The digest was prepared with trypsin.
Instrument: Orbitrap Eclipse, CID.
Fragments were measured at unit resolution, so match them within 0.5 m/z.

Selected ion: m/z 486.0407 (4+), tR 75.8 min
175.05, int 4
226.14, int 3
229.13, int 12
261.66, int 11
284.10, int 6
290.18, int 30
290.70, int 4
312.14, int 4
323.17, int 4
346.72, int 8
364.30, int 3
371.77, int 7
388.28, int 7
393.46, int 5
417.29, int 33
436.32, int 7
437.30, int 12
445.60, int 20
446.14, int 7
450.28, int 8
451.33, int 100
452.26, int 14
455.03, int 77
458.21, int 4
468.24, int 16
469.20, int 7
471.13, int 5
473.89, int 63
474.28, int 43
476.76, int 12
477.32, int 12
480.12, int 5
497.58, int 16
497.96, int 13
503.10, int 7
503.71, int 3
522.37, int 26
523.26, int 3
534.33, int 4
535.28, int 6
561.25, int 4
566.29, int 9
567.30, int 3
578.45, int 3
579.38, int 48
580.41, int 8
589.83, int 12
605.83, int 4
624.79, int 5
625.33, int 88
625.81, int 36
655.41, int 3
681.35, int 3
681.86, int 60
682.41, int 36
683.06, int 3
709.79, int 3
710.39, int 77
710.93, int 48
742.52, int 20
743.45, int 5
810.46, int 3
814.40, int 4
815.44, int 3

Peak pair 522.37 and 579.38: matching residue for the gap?
Measured gap 57.01 versus residue mass 57.02: a match to glycine (G).

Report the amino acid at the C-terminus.
Lysine, written K.

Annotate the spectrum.
451.33 -> y1+ +K[+304.2071] | 522.37 -> y2+ +A | 261.66 -> y2++ | 579.38 -> y3+ +G | 290.18 -> y3++ | 473.89 -> y11+++ | 589.83 -> b8++ | 625.33 -> b9++ +A | 681.86 -> b10++ +I | 710.39 -> b11++ or y11++ | 452.26 -> y1+ 13C | 580.41 -> y3+ 13C

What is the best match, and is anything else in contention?
[+304.2071]-AFRDDVVAAIGAK[+304.2071] [very strong, 99%]